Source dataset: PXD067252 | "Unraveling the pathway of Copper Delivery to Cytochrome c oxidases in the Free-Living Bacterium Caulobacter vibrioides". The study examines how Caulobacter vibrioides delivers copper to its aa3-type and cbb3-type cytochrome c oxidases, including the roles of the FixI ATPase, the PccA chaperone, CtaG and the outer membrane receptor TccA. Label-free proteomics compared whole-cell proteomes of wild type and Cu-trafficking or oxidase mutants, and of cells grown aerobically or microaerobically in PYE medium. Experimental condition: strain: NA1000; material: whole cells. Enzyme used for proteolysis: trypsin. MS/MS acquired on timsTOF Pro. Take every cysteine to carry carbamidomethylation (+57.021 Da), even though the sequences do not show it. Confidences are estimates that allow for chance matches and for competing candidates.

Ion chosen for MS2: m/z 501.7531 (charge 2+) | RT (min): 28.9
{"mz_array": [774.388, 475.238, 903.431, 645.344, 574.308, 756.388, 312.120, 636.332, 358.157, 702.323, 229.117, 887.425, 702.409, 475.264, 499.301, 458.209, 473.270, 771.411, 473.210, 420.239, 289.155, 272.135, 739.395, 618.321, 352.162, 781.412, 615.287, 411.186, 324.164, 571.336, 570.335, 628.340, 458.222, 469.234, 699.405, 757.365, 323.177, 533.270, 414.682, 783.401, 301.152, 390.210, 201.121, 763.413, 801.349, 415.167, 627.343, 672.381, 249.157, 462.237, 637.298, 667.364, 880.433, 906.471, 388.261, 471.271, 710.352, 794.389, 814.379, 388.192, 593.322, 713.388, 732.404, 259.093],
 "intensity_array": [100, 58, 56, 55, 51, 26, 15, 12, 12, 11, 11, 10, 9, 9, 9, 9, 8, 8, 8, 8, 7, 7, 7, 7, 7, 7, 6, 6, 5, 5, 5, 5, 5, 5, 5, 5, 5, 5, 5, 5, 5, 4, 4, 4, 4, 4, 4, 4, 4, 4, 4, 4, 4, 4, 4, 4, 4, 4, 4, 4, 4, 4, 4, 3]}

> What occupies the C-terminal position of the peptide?
Arginine, R.

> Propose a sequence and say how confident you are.
VEEAVWNR
Estimated probability: 0.99

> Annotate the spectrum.
| m/z | ion |
|---|---|
| 475.238 | y3 |
| 574.308 | y4 |
| 645.344 | y5 |
| 323.177 | y5++ |
| 774.388 | y6 |
| 903.431 | y7 |
| 229.117 | b2 |
| 358.157 | b3 |
| 272.135 | y2-NH3 |
| 458.209 | y3-NH3 |
| 757.365 | y6-NH3 |
| 411.186 | b4-H2O |
| 201.121 | a2 |
| 259.093 | internal EE |